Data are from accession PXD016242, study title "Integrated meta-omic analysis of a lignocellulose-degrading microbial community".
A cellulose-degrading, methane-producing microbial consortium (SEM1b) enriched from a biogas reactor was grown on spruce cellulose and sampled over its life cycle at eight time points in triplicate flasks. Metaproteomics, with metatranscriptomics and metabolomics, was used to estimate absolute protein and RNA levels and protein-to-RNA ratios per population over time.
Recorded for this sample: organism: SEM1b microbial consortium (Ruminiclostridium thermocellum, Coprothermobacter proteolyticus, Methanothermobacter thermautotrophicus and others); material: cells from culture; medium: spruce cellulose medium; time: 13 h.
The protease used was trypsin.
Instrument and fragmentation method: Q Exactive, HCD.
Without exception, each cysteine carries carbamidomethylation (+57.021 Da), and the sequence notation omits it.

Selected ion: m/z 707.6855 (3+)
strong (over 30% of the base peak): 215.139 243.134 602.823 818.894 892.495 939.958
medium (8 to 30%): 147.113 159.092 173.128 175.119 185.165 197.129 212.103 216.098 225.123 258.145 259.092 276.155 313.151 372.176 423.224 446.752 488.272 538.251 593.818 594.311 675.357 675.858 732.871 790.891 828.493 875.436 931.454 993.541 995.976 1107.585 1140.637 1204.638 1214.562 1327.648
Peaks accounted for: 147.11 y1+ +K, 276.16 y2+ +E, 423.22 y3+ +F, 538.25 y4+ +D, 675.36 y11++, 732.87 y12++ +D, 818.89 y14++ +GD, 875.44 y15++ +L, 939.96 y16++ +E, 243.13 b2+ +LE, 372.18 b3+ +E, 258.15 y2-H2O+, 225.12 b2-H2O+, 215.14 a2+, 259.09 internal-EE, 675.86 y11++ isotope
Matches:
- LEELGDDSNIRLEVDFEK | 0.99
Theoretical neutral mass: 2120.0273 Da | Mass error: +3.5 ppm | Share of listed intensity explained: 54%